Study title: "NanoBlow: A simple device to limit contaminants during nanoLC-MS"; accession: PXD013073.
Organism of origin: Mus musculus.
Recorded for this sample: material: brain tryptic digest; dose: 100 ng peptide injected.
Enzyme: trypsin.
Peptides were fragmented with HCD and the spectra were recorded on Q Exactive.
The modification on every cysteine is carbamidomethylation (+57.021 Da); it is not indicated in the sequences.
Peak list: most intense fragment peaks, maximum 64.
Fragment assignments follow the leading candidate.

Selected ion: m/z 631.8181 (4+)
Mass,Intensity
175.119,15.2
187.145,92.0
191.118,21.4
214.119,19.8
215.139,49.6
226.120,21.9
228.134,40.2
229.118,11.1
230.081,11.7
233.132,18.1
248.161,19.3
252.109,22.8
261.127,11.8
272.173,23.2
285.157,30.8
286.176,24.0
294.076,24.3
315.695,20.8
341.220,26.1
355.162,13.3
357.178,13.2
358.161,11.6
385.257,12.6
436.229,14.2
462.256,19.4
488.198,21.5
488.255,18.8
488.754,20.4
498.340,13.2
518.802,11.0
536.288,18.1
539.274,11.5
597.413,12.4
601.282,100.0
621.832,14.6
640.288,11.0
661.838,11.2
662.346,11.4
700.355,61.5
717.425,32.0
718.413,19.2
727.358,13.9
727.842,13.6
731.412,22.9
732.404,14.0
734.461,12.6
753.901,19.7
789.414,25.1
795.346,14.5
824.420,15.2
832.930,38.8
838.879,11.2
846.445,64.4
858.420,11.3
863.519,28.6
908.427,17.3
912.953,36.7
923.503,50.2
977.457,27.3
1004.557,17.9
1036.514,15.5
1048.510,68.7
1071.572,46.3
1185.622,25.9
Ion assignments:
b5: 601.282
y8: 846.445
b6: 700.355
y10: 1071.572
y16 2+: 832.930
y17 2+: 912.953
y7: 717.425
y11: 1185.622
y15 2+: 789.414
int ATL: 286.176
b2-H2O: 226.120
b4: 488.198
y6 2+: 315.695
y14 2+: 753.901
y2: 248.161
y10 2+: 536.288
y16-NH3 2+: 824.420
int ALHN: 436.229
b3-H2O: 355.162
int SPAT: 357.178
int EDL: 358.161
y12 2+ iso1: 662.346
y12 2+: 661.838
Putative peptide: DKEDLVCSAALHNPQESPATLTK
Est. probability: 99%
Modified residues: only the fixed ones; Molecular formula: C106H174N30O39S; Theoretical neutral mass: 2523.2275 Da; Mass error: +6.2 ppm; Backbone bonds with an ion: 13 of 22; Protein: Reticulon-4 (Rtn4, Q99P72); Residues: 313-335; Measured neutral mass: 2523.243 Da; Order taken from the database: D1-D4, A10-L11, P14-Q15, P18-L21, T22-K23